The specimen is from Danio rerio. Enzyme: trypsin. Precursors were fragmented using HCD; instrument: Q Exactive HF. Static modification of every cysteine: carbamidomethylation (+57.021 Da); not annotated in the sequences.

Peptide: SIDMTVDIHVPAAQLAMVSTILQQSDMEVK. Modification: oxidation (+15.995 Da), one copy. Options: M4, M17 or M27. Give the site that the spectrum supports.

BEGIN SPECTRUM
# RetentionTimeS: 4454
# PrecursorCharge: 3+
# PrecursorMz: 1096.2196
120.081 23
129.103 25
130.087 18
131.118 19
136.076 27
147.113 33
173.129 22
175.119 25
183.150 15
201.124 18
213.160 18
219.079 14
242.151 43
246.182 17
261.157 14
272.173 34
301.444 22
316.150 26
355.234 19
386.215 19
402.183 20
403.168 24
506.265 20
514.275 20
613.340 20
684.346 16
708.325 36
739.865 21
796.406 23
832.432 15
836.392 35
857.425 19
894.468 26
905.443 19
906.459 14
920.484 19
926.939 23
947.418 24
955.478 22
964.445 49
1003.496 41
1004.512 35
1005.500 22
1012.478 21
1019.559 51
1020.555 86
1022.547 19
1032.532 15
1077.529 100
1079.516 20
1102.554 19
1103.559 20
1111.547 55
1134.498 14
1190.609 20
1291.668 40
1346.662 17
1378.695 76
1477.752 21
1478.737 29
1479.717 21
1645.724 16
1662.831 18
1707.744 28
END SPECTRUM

For y(8) at 964.445, y(9) at 1077.529 and y(12) at 1378.695, M17 gives a match and placement on M27 gives none. Modification at M17 explains y(18)++ at 1004.512, b(10) at 1111.547 and b(14) at 1478.737; modification at M4 does not. The modification is assigned to M17: SIDMTVDIHVPAAQLAM(+15.99)VSTILQQSDMEVK.

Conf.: confident, 99%
Annotated peaks:
1077.529: y(9)
1378.695: y(12)
1111.547: b(10)
964.445: y(8)
242.151: internal-QL
1291.668: y(11)
708.325: y(6)
836.392: y(7)
1004.512: y(18)++
147.113: y(1)
1478.737: b(14)
316.150: b(3)
129.103: y(1)-H2O
947.418: y(8)-NH3
796.406: b(15)++
173.129: a(2)
1012.478: b(9)
1477.752: y(13)
739.865: b(14)++
1190.609: y(10)
506.265: y(4)
905.443: b(17)++
355.234: internal-ILQ
1662.831: b(16)
130.087: y(1)-NH3
201.124: b(2)
246.182: y(2)
219.079: internal-AM(+15.99)